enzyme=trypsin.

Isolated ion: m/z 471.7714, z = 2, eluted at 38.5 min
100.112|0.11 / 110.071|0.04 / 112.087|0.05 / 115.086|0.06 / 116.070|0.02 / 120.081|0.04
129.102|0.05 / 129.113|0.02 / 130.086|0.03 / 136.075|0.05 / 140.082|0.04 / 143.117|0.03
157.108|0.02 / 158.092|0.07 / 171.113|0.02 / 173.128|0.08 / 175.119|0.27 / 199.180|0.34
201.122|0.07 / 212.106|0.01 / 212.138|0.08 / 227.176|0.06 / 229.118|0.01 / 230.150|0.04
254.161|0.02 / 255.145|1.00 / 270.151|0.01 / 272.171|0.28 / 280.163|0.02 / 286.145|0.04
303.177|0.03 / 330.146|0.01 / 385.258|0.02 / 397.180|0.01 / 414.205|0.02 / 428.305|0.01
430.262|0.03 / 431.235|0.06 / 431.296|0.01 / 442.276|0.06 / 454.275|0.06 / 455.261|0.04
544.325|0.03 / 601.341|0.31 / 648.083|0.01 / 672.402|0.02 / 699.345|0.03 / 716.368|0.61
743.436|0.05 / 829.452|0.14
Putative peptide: LLDGLQQR (prob. 0.99)
Modifications: none
Chemical formula: C40H71N13O13
Precursor mass error: -1.3 ppm
Matched intensity: 48%
Bond coverage: 7 of 7
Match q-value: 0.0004
Assigned peaks: {"immonium R-NH3": 112.09, "immonium R": 129.11, "int GL-CO": 143.12, "y1-H2O": 157.11, "y1-NH3": 158.09, "int GL": 171.11, "y1": 175.12, "a2": 199.18, "int LD-CO": 201.12, "b2": 227.18, "int LD": 229.12, "y2": 303.18, "y3-NH3": 414.21, "y3": 431.24, "y4": 544.33, "y5": 601.34, "y6-NH3": 699.35, "y6": 716.37, "y7": 829.45}